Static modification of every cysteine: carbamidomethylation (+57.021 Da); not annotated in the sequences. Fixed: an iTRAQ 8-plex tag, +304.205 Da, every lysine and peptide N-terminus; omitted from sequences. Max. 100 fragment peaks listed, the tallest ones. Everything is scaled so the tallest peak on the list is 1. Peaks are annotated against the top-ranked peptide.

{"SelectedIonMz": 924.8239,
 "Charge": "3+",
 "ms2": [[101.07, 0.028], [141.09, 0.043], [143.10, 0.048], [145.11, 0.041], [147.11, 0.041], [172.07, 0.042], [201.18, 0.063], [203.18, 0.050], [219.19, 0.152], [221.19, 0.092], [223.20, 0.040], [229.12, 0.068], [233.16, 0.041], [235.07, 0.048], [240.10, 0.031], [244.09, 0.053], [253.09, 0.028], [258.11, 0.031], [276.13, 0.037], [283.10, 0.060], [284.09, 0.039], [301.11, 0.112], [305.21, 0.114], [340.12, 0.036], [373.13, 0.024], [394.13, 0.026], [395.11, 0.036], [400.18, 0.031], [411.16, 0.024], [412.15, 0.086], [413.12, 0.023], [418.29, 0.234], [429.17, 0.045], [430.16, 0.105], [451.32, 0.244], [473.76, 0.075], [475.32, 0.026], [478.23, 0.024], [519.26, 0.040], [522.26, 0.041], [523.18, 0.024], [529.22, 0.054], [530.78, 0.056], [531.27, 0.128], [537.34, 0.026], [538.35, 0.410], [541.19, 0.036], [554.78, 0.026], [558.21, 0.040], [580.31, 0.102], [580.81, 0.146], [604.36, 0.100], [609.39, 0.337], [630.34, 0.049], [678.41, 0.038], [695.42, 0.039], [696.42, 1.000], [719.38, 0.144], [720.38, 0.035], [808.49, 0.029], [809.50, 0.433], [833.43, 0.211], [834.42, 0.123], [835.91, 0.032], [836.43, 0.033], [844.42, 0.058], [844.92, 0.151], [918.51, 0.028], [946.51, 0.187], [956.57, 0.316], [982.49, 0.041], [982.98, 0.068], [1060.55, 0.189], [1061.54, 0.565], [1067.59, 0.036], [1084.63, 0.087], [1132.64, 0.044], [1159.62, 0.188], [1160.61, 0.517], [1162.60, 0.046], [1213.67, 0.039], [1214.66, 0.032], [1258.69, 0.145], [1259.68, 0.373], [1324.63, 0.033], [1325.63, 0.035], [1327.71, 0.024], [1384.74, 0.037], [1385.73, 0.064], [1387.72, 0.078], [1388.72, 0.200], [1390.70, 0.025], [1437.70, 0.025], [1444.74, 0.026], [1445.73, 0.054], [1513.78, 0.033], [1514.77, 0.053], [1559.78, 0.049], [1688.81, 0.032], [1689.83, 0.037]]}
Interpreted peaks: 451.32 y1, 538.35 y2, 609.39 y3, 696.42 y4, 809.50 y5, 956.57 y6, 1084.63 y7, 1213.67 y8, 1327.71 y9, 1384.74 y10, 1513.78 y11, 418.29 b1, 475.32 b2, 604.36 b3, 719.38 b4, 833.43 b5, 946.51 b6, 1061.54 b7, 1160.61 b8, 1259.68 b9, 1388.72 b10, 1445.73 b11, 1559.78 b12, 1688.81 b13, 678.41 y4-H2O, 1067.59 y7-NH3, 918.51 a6, 172.07 internal GN, 229.12 internal IN(+0.98), 240.10 internal EQ-H2O, 244.09 internal NE, 258.11 internal EQ, 276.13 internal QF, 283.10 internal EGN-H2O, 301.11 internal EGN, 400.18 internal VEGN, 429.17 internal GNEQ, 430.16 internal EGNE, 101.07 immonium Q, 305.21 intact tag, 1689.83 b13+i
Peptide candidates:
- LGEDNIN(+0.98)VVEGNEQFISASK (95%)
Modifications: deamidation on N7
Formula: C106[13C]14H194N30[15N]2O42
Monoisotopic mass: 2771.4439 Da
Bonds covered: 19 of 19
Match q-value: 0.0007
Protein: Serine protease 1 (PRSS1, P00760)
Location: 73-92
Protein's organism: Bos taurus
Measured neutral mass: 2771.450 Da

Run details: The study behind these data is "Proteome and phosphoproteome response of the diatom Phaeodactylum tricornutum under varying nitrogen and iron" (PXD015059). Material from Phaeodactylum tricornutum was analysed. Conditions of this sample: material: cells. The proteins underwent trypsin digestion. Instrument: LTQ Orbitrap Velos.